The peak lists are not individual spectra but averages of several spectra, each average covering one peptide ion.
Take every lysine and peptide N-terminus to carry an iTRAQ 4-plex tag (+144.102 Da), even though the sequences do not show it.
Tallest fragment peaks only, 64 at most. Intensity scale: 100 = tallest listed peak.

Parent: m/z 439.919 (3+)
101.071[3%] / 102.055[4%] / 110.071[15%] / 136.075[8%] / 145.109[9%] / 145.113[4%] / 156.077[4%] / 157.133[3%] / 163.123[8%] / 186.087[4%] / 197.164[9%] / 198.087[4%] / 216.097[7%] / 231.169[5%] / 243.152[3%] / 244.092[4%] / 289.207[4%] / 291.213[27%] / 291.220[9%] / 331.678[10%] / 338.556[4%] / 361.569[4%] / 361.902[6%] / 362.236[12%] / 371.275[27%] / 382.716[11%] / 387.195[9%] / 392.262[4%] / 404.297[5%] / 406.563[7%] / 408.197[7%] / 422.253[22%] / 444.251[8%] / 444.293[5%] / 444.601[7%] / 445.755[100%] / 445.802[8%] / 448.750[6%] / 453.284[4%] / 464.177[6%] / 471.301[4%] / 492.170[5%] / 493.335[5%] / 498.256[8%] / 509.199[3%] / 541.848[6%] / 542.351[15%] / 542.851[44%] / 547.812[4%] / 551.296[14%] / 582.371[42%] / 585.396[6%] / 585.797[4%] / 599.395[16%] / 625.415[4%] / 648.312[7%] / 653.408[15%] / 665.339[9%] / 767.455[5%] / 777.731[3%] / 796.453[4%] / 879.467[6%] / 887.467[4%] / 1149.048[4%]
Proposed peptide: LLPNANEMK (99%)
Elemental formula: C52[13C]6H100N14[15N]2O16S
Calculated monoisotopic mass: 1316.7366 Da
Backbone bonds with an ion: 6 of 8
Residues whose order the peaks leave open: L1-L2, P3-N4
Explained peaks: 102.055 = imm(E) | 145.109 = whole tag | 291.213 = y1 | 371.275 = b2 | 422.253 = y2 | 551.296 = y3 | 582.371 = b4 | 625.415 = a5 | 648.312 = y4-NH3 | 653.408 = b5 | 665.339 = y4 | 767.455 = b6 | 879.467 = b7-NH3

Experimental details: Sample organism: Plasmodium falciparum. Note that fragmentation was by HCD.